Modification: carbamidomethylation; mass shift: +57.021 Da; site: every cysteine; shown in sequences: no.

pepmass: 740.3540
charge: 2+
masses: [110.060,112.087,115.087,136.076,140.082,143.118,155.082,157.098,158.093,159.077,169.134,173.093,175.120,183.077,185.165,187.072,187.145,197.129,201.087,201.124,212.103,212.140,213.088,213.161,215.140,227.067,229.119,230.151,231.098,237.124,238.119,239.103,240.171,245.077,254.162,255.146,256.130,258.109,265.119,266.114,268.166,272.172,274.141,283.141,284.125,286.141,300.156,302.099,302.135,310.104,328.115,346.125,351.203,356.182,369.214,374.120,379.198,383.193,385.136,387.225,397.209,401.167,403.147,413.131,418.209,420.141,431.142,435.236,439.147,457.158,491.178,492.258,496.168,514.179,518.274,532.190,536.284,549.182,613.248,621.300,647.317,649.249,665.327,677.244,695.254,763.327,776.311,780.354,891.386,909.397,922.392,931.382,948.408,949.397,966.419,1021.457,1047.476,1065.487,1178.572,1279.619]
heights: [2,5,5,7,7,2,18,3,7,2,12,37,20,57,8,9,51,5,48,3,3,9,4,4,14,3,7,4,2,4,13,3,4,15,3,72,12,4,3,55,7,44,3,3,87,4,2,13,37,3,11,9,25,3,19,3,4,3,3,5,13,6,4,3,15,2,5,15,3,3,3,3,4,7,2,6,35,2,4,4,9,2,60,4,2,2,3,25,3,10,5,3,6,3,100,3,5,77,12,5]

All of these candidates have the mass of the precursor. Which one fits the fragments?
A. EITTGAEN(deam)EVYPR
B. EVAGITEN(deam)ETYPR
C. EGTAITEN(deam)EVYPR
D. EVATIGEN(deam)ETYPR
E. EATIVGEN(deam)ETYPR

E, which is EATIVGEN(deam)ETYPR.

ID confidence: secure
Identified fragments:
- y1, 175.12
- y2, 272.17
- y3, 435.24
- y4, 536.28
- y5, 665.33
- y6, 780.35
- y7, 909.40
- y8, 966.42
- y9, 1065.49
- y10, 1178.57
- y11, 1279.62
- b2, 201.09
- b3, 302.14
- y1-NH3, 158.09
- y2-H2O, 254.16
- y2-NH3, 255.15
- y3-NH3, 418.21
- y4-H2O, 518.27
- y5-H2O, 647.32
- y6-NH3, 763.33
- y7-H2O, 891.39
- y8-H2O, 948.41
- y8-NH3, 949.40
- y9-H2O, 1047.48
- b2-H2O, 183.08
- b3-H2O, 284.13
- b4-H2O, 397.21
- a2, 173.09
- a3, 274.14
- VG internal, 157.10
- GE-CO internal, 159.08
- IV-CO internal, 185.17
- GE internal, 187.07
- TI-CO internal, 187.15
- TI-H2O internal, 197.13
- ET-H2O internal, 213.09
- IV internal, 213.16
- TI internal, 215.14
- EN(deam)-H2O internal, 227.07
- ET internal, 231.10
- TY-CO internal, 237.12
- EN(deam) internal, 245.08
- TY internal, 265.12
- VGE internal, 286.14
- GEN(deam) internal, 302.10
- N(deam)ET-H2O internal, 328.12
- N(deam)ET internal, 346.13
- EN(deam)E internal, 374.12
- VGEN(deam) internal, 401.17
- GEN(deam)E internal, 431.14
- immonium R-NH3, 112.09
- immonium Y, 136.08